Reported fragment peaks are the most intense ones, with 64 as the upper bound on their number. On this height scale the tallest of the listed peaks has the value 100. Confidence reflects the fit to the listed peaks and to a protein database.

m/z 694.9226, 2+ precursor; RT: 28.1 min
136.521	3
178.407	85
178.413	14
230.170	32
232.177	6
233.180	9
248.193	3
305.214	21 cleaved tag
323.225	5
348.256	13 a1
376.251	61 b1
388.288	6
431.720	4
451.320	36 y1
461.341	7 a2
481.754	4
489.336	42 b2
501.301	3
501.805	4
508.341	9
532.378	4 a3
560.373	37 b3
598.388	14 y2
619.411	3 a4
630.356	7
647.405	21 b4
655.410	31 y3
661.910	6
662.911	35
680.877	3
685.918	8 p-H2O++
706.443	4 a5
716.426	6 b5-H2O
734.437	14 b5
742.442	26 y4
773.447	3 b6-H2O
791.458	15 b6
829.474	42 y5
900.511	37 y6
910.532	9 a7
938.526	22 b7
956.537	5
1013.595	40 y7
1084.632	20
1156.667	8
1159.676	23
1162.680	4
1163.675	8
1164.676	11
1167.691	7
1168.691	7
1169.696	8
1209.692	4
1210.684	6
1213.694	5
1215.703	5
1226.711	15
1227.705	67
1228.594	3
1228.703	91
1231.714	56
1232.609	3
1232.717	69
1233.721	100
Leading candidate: [+304.2071]-ALASSGFK[+304.2071] - 0.99
Mods: a TMTpro tag on the N-terminus and a TMTpro tag on K8
Elemental formula: C51[13C]14H107N11[15N]4O17
Matched intensity: 40%
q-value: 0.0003
Protein's organism: Homo sapiens
Measured neutral mass: 1387.831 Da
Residues the ladder does not order: none

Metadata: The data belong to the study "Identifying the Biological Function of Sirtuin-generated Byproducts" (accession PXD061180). Source organism: Homo sapiens. Recorded for this sample: strain: HCT116; material: cell lysate; extract: soluble fraction after 48-58 °C heat gradient; multiplexed treatments: water control, O-acetyl-ADP-ribose, ADP-ribose, nicotinamide, NAD, AMP (1 mM each). Digested with trypsin. Which instrument and fragmentation? Orbitrap Fusion Lumos and HCD.